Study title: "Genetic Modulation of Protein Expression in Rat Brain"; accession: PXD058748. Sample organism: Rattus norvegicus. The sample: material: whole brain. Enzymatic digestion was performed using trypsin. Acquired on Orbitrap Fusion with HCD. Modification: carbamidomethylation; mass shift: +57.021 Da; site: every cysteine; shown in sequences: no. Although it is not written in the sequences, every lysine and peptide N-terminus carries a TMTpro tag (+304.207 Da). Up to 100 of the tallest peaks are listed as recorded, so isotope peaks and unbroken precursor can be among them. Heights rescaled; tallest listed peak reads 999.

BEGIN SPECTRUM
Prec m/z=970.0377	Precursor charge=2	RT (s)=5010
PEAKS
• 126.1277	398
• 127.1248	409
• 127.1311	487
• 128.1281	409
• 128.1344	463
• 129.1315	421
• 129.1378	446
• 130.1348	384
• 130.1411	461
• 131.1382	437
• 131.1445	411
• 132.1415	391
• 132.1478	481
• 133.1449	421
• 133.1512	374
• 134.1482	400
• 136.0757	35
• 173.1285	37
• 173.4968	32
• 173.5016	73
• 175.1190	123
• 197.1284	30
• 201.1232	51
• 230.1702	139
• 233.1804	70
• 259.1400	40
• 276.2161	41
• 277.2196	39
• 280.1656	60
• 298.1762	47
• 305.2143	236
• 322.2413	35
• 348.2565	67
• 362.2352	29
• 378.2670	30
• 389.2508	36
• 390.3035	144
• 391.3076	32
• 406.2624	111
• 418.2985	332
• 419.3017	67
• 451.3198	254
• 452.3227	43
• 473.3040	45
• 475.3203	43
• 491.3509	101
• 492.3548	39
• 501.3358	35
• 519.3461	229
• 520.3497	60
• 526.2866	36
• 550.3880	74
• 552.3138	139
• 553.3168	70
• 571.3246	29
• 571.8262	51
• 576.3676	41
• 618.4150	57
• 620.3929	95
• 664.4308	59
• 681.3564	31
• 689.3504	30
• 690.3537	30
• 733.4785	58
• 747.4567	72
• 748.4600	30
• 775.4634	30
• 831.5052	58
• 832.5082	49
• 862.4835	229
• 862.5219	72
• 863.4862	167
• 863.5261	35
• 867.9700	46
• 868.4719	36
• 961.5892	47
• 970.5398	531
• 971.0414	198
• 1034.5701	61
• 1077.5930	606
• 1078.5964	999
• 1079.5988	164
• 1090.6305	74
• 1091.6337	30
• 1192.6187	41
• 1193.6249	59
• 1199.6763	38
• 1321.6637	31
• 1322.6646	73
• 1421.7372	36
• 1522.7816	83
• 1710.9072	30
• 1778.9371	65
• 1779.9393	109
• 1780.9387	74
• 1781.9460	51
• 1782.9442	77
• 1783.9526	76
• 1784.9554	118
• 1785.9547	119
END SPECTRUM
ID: LTVEDPVTVEYITR - confident
Chemical formula: C81[13C]7H144N18[15N]2O28; Matched intensity: 67%; Backbone bonds with an ion: 9 of 13; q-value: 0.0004; Residues whose order the peaks leave open: P6-V9, I12-T13
Peaks accounted for:
- 126.1277: reporter ion
- 127.1248: reporter ion
- 127.1311: reporter ion
- 128.1281: reporter ion
- 128.1344: reporter ion
- 129.1315: reporter ion
- 129.1378: reporter ion
- 130.1348: reporter ion
- 130.1411: reporter ion
- 131.1382: reporter ion
- 131.1445: reporter ion
- 132.1415: reporter ion
- 132.1478: reporter ion
- 133.1449: reporter ion
- 133.1512: reporter ion
- 134.1482: reporter ion
- 136.0757: immonium Y
- 175.1190: y1
- 259.1400: y2-NH3
- 280.1656: internal PVT-H2O
- 298.1762: internal PVT
- 305.2143: cleaved tag
- 389.2508: y3
- 390.3035: a1
- 391.3076: a1 isotope
- 418.2985: b1
- 419.3017: b1 isotope
- 491.3509: a2
- 492.3548: a2 isotope
- 501.3358: b2-H2O
- 519.3461: b2
- 520.3497: b2 isotope
- 526.2866: internal PVTVE
- 552.3138: y4
- 553.3168: y4 isotope
- 618.4150: b3
- 681.3564: y5
- 689.3504: internal PVTVEY
- 747.4567: b4
- 748.4600: b4 isotope
- 862.4835: b5
- 863.4862: b5 isotope
- 1077.5930: y9
- 1192.6187: y10
- 1193.6249: y10 isotope
- 1321.6637: y11